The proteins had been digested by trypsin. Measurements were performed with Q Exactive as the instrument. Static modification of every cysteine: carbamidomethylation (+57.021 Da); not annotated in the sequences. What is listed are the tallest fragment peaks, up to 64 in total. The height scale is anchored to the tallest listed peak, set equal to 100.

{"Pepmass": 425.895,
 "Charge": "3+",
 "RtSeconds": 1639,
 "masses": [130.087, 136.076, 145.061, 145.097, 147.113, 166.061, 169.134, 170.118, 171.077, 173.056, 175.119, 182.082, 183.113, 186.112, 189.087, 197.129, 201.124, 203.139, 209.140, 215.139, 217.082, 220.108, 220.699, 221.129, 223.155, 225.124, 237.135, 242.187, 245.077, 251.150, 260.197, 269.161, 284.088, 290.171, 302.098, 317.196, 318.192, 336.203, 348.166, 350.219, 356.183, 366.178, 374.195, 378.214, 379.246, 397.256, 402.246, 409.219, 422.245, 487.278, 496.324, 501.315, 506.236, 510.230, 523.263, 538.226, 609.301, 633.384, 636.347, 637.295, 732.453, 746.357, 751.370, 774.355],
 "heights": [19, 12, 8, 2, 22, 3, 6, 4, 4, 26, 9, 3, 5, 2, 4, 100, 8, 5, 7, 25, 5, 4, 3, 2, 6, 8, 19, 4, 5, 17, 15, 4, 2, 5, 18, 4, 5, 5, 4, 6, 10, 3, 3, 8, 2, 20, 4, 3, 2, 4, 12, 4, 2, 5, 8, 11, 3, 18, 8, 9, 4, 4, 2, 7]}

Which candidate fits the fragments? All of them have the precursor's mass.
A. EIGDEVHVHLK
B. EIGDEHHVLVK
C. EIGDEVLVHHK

A fits best. Number of matched b and y ions: 7 for A, 2 for B and 4 for C.

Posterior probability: 99%
Ions assigned: 130.087 = y1-NH3, 147.113 = y1, 215.139 = a2, 225.124 = b2-H2O, 242.187 = y2-H2O, 260.197 = y2, 284.088 = int. GDE-H2O, 302.098 = int. GDE, 317.196 = y5 2+, 336.203 = int. VHV, 348.166 = int. EVH-H2O, 350.219 = int. VHL, 366.178 = int. EVH, 374.195 = int. HVH, 379.246 = y3-H2O, 397.256 = y3, 422.245 = y7-H2O 2+, 487.278 = int. HVHL, 496.324 = y4, 633.384 = y5, 732.453 = y6